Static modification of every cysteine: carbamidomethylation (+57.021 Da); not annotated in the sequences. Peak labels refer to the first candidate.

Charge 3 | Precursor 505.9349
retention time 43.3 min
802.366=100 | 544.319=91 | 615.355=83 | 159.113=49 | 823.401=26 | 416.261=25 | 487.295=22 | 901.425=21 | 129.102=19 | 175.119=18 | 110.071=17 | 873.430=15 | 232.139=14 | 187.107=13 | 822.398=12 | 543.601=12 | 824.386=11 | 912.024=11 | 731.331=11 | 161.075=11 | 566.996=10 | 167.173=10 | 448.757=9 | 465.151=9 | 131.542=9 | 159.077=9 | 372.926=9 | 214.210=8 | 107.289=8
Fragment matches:
* 175.119 = y1 +R
* 416.261 = y4 +AVA
* 487.295 = y5 +A
* 544.319 = y6 +G
* 615.355 = y7 +A
* 802.366 = b8
* 901.425 = b9 +V
* 159.077 = internal SA
Putative IDs: {"ATREESAGVAGAAVAR": "probable"}
Mods: none
Formula: C61H106N22O23
Monoisotopic mass: 1514.7801 Da
Precursor mass error: +1.8 ppm
Bonds covered: 6 of 15
Protein match: Uncharacterized protein (ECC02_006180, A0A7J6Y250)
Residues: 598-613
Neutral mass: 1514.783 Da
Stretches of unproven order: A1-G8, A13-A15

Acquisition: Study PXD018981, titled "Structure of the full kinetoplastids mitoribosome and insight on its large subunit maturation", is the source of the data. Species listed for the study: Leishmania tarentolae and Trypanosoma cruzi cruzi. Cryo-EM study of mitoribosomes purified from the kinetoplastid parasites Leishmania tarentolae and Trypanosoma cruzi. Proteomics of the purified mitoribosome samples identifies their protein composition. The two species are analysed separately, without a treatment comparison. enzyme=trypsin. These spectra were measured on Q Exactive.